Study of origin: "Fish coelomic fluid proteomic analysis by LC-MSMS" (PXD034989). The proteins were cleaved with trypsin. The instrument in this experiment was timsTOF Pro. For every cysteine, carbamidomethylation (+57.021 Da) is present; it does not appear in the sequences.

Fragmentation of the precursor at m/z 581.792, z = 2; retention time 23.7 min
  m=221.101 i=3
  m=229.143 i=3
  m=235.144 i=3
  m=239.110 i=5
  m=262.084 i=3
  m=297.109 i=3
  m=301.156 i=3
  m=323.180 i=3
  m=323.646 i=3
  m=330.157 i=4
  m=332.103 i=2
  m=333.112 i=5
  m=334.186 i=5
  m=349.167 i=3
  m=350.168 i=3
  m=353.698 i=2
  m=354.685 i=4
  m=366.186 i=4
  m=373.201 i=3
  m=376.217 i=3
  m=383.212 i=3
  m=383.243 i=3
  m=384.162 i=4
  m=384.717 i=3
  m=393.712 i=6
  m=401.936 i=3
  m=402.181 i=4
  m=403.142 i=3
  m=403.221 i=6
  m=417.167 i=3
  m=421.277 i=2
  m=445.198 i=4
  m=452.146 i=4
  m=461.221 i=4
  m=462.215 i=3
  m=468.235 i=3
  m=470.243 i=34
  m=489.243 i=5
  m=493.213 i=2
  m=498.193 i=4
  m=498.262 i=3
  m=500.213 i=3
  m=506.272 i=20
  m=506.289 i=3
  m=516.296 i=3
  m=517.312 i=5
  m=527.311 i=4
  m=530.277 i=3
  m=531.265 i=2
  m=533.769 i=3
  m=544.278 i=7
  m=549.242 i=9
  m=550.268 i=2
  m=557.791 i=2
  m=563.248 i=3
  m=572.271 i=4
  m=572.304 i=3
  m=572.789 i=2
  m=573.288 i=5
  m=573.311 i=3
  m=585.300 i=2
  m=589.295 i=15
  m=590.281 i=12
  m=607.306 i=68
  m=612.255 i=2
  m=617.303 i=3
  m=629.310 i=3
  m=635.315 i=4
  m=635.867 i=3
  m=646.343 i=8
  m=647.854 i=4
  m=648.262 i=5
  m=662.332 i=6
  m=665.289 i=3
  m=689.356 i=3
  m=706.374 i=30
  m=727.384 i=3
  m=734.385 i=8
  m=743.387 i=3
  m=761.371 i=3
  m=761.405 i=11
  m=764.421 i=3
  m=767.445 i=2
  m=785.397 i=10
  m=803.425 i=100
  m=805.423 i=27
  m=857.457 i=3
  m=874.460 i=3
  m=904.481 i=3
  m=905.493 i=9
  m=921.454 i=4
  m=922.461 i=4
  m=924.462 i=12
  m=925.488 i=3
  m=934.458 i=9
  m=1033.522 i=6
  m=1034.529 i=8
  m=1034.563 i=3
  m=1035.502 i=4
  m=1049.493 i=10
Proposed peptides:
1) THYVISEDAK - fairly confident
Chemical formula: C51H79N13O18
Theoretical neutral mass: 1161.5666 Da
Matched intensity: 11%
Neutral mass: 1161.569 Da
Peak labels: 462.215 = y4 | 549.242 = y5 | 662.332 = y6 | 761.405 = y7 | 924.462 = y8 | 531.265 = y9 2+ | 239.110 = b2 | 402.181 = b3 | 445.198 = y4-NH3 | 743.387 = y7-H2O | 221.101 = b2-H2O | 384.162 = b3-H2O | 572.789 = p-H2O 2+ | 573.288 = p-NH3 2+